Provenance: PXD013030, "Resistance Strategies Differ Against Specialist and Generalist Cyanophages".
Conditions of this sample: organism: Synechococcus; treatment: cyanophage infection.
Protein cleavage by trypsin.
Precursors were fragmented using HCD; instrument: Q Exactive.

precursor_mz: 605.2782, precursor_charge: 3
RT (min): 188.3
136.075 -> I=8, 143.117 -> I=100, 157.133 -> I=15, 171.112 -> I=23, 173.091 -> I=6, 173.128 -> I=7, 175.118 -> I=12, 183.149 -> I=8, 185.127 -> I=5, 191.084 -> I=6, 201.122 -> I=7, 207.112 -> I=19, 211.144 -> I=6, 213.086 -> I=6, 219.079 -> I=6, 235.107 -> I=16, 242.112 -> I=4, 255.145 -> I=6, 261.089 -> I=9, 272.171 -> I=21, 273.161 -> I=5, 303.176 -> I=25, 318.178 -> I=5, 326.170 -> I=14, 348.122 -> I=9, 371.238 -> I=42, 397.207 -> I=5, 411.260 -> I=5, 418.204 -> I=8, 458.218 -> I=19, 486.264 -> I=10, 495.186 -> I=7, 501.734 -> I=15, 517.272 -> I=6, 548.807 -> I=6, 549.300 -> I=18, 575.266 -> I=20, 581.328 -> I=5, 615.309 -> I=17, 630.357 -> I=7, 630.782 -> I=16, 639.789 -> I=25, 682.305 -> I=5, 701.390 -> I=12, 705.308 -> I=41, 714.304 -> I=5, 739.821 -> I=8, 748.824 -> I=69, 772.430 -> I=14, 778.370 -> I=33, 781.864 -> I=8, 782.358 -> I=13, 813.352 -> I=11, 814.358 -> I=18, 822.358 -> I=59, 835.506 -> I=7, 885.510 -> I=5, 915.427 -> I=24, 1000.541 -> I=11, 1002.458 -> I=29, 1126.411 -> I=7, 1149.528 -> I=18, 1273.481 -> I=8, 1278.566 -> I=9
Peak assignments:
mz,ion
175.118,y1 +R
272.171,y2 +P
371.238,y3 +V
486.264,y4 +D
615.309,y5 +E
778.370,y6 +Y
915.427,y7 +H
458.218,y7^2
1002.458,y8 +S
501.734,y8^2
1149.528,y9 +F
575.266,y9^2
1278.566,y10 +E
639.789,y10^2
705.308,y11^2 +M
748.824,y12^2 +S
822.358,y13^2 +F
171.112,b2 +GI
318.178,b3 +F
255.145,y2-17
630.782,y10-18^2
739.821,y12-18^2
813.352,y13-18^2
143.117,a2
191.084,int. SM-28
207.112,int. FS-28
219.079,int. SM
235.107,int. FS
261.089,int. ME
348.122,int. SME
495.186,int. FSME
136.075,Imm-Y
Best hit: GIFSMEFSHYEDVPR 90%; GIFSMEFSHYDEVPR 10%
Another sequence also explains some of the peaks.
Modifications: none
Chemical formula: C82H116N20O25S
Theoretical neutral mass: 1812.8141 Da
Error: -0.7 ppm
Share of listed intensity explained: 72%
Bonds covered: 13 of 14
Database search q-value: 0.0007
Precursor neutral mass: 1812.813 Da